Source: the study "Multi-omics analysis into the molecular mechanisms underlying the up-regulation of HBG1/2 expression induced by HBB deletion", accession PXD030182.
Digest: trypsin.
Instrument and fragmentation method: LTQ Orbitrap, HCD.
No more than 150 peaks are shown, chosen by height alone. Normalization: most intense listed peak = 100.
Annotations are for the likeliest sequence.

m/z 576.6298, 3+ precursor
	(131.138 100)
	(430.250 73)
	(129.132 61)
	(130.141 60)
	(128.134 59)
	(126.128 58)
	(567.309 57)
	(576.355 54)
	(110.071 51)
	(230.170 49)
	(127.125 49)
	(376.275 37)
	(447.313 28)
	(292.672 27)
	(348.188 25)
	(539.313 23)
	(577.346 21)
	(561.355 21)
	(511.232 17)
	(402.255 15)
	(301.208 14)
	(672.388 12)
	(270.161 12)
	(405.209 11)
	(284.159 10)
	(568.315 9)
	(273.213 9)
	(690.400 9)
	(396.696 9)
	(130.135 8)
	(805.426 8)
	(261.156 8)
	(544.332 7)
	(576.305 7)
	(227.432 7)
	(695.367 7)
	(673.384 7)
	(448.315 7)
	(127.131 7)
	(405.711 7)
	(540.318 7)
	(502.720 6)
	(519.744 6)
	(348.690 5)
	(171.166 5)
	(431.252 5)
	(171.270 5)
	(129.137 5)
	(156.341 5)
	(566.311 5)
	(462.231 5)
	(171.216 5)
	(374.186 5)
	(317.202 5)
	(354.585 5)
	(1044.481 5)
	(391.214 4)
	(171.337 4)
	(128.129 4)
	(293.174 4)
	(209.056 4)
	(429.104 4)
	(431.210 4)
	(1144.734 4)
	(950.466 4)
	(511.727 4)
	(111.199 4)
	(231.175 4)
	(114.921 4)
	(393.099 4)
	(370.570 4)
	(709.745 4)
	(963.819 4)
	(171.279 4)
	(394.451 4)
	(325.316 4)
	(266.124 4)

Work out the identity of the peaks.
y1 +K[TMT6plex] = 376.275, y2 +A = 447.313, y3 +N = 561.355, y4 +E = 690.400, y5 +D = 805.426, b1 +[TMT6plex]-A = 301.208, b2 +E = 430.250, b3 +H = 567.309, b3²⁺ = 284.159, b4 +Q = 695.367, b4²⁺ = 348.188, b5²⁺ +N = 405.209, b6²⁺ +N = 462.231, b7²⁺ +D = 519.744, y3-NH3 = 544.332, y4-H2O = 672.388, b5-NH3²⁺ = 396.696, b7-NH3²⁺ = 511.232, a1 = 273.213, a2 = 402.255, a3 = 539.313, int(HQ) = 266.124, immonium H = 110.071, cleaved tag = 230.170, tag reporter = 126.128, tag reporter = 127.125, tag reporter = 127.131, tag reporter = 128.129, tag reporter = 128.134, tag reporter = 129.132, tag reporter = 129.137, tag reporter = 130.135, tag reporter = 130.141, tag reporter = 131.138, cleaved tag+i = 231.175, b4²⁺+i = 348.690, b5²⁺+i = 405.711, b2+i = 431.252, y2+i = 448.315, a3+i = 540.318, b3+i = 568.315

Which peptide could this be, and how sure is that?
[TMT6plex]-AEHQNNDENAK[TMT6plex] - 99%

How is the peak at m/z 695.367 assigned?
m/z 695.367, ion b4, the first 4 residues (AEHQ), charge 1+.

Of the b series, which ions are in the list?
b1, b2, b3, b4, b5, b6 and b7.

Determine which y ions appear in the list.
y1, y2, y3, y4 and y5.

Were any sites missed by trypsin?
None present.